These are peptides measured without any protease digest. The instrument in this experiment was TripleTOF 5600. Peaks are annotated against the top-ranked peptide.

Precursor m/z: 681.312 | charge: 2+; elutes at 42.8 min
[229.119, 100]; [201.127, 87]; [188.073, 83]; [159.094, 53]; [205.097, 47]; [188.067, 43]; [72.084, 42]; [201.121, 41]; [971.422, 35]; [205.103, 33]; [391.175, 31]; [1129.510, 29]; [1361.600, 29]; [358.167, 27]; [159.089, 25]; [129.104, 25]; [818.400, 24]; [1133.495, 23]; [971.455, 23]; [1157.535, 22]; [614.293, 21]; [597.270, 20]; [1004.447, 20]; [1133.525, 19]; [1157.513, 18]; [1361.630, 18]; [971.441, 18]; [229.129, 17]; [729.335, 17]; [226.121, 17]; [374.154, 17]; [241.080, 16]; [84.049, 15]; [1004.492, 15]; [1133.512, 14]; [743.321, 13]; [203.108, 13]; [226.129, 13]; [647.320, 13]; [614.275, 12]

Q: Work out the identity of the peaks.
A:
229.12,b2
159.09,immonium W
205.10,y1
201.12,a2
391.18,y2
1361.60,precursor
358.17,b3
818.40,y6
1133.50,y9
1004.45,y8
1157.51,b10
971.44,b9
647.32,y4

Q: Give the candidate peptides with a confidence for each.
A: VEEADGNKQWW, probability 99%